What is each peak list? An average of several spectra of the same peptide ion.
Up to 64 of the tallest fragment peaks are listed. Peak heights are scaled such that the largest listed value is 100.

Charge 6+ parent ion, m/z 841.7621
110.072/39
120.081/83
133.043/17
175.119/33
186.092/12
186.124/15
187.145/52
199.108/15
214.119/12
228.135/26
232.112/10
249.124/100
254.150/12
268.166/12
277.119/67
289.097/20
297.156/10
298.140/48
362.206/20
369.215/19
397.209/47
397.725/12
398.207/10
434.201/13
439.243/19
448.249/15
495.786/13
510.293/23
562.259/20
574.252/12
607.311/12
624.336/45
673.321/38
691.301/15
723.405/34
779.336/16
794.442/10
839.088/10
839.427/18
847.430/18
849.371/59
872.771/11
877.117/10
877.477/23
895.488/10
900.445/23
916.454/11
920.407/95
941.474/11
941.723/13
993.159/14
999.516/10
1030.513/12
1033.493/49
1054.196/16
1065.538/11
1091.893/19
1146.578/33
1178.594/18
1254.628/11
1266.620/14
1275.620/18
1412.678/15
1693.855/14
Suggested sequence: FEPEAVINVATLTGAC(cam)VIALGHHITGLMANHNPLAHELIAASEQSGDR
Assignment confidence: 90%
Other possibilities: none close
PTMs: carbamidomethylation on C16
Elemental formula: C219H350N64O69S2
Calculated monoisotopic mass: 5044.5287 Da
Bonds covered: 21 of 47
Ions assigned: 249.124 a(2), 920.407 y(9), 120.081 immonium F, 277.119 b(2), 849.371 y(8), 1033.493 y(10), 298.140 int PEA, 397.209 int PEAV, 624.336 int PEAVIN, 110.072 immonium H, 673.321 b(6), 175.119 y(1), 1146.578 y(11), 228.135 int IN, 900.445 b(8), 510.293 int PEAVI, 562.259 y(5), 289.097 int GAC(cam), 1091.893 y(31) 3+, 847.430 y(16) 2+, 1275.620 y(12), 133.043 immonium C(cam), 1054.196 y(30) 3+, 691.301 y(6), 186.124 int NV-CO, 1412.678 y(13), 1693.855 y(16), 1266.620 y(24) 2+, 434.201 y(4), 186.092 int AN, 574.252 b(5), 214.119 int NV, 1030.513 y(29) 3+, 1254.628 y(36) 3+, 398.207 int PEAV isotope, 999.516 b(9)

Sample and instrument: Biological source: Escherichia coli. Fragmented by HCD.